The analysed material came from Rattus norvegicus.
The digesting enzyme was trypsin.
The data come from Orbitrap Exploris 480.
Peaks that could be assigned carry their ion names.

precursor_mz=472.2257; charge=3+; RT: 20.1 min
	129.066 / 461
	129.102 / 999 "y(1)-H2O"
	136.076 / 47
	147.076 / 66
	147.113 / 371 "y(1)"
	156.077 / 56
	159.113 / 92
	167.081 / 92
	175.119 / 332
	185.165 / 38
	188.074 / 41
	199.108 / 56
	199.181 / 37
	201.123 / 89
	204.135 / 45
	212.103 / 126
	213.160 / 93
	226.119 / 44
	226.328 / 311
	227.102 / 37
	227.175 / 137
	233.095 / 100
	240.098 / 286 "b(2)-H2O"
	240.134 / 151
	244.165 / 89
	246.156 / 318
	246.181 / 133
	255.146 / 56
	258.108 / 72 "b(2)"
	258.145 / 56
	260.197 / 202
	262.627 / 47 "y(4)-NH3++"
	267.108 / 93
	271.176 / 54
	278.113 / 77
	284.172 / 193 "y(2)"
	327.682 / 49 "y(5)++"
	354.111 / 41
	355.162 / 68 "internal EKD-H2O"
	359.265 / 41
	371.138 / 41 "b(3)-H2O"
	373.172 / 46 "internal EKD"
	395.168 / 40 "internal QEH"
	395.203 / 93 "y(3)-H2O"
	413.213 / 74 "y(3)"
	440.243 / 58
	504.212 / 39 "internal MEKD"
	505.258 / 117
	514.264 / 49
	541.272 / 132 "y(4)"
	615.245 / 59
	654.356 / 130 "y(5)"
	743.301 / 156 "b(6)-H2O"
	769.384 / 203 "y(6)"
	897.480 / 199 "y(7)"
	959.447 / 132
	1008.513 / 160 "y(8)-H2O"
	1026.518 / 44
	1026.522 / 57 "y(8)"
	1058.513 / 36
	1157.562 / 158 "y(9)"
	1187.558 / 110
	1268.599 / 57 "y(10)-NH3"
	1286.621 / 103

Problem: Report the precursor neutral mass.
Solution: Neutral mass: 1413.655 Da; formula: (m/z − 1.00728) × 3.

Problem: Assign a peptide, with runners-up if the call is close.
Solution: {"EQMEKDIQEHK": "secure"}

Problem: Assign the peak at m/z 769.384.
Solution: The ion at m/z 769.384 is y(6), corresponding to the last 6 residues (DIQEHK), charge 1+.

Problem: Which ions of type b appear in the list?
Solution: b2.

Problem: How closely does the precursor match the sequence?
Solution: The expected m/z is 472.2259, making the error -0.4 ppm.

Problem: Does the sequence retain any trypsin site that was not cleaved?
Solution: The sequence shows 1: after K5.